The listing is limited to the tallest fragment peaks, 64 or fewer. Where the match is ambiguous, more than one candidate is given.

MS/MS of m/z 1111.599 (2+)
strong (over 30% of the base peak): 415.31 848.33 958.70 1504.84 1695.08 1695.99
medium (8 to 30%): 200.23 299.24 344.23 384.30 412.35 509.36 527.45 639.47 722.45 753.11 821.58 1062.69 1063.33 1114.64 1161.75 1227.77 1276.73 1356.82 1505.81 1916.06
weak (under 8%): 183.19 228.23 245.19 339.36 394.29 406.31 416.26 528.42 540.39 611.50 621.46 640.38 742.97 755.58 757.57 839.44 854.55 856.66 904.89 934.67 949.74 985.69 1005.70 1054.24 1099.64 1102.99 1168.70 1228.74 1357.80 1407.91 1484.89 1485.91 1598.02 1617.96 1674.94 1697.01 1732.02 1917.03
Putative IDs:
  DEVAIPLKEIEEVTEPVVGR - 0.99
Theoretical neutral mass: 2221.1842 Da | Bond coverage: 14 of 19 | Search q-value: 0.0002 | Measured neutral mass: 2221.183 Da | Order not shown by the fragments: T14-E15, P16-R20
What each peak is:
y15+: 1695.08
y15++: 848.33
b4+: 415.31
b3+: 344.23
y4-H2O+: 412.35
y12+: 1356.82
y5+: 527.45
y6-NH3+: 639.47
y5-H2O+: 509.36
y10+: 1114.64
y11+: 1227.77
y13+: 1484.89
y16++: 904.89
b5+: 528.42
y12+ isotope: 1357.80
y7+: 757.57
b2+: 245.19
y9+: 985.69
y8+: 856.66
y13++: 742.97
b4+ isotope: 416.26
y14+: 1598.02
y13+ isotope: 1485.91
y6-NH3+ isotope: 640.38
y11+ isotope: 1228.74
y19++: 1054.24

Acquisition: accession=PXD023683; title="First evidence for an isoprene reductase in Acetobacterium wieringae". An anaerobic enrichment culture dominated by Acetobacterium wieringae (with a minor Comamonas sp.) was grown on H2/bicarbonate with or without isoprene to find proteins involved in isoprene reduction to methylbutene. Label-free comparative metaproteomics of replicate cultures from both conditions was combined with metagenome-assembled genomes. Sample details: organism: enrichment culture (Acetobacterium wieringae and Comamonas sp.); material: cells; medium: H2/bicarbonate minimal medium; treatment: isoprene; time: 10 days. The proteins underwent trypsin digestion. The measurements used Orbitrap Fusion Lumos as the mass spectrometer and HCD for fragmentation. Expect fragment mass errors of up to 0.5 m/z.